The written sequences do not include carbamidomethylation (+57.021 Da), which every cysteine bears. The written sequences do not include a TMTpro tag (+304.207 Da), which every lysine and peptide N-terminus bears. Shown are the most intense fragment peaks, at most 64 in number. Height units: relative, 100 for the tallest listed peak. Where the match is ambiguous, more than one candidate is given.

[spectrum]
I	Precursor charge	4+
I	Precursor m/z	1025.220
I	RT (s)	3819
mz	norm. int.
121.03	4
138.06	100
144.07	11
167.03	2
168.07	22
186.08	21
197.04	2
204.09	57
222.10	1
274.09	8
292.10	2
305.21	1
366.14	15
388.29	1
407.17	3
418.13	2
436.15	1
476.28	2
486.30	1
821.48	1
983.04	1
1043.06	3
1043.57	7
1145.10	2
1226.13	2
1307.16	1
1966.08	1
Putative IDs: none found
Neutral mass: 4096.851 Da

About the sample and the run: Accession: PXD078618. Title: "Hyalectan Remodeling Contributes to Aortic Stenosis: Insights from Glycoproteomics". The specimen is from Homo sapiens. Glycoproteomic profiling of human aortic valve leaflets to study extracellular matrix and proteoglycan (hyalectan) remodeling in calcific aortic valve disease. Control valves from transplant donors were compared with noncalcified and calcified regions of diseased valves, multiplexed by TMTpro labelling with a pooled reference channel. Recorded for this sample: material: aortic valve leaflet; extract: guanidine HCl extract, glycopeptide enriched (HILIC-Z); multiplexed groups: control valve, noncalcified and calcified regions of diseased valve, pooled reference. Cleaved with trypsin. Which instrument and fragmentation? Orbitrap Ascend and HCD.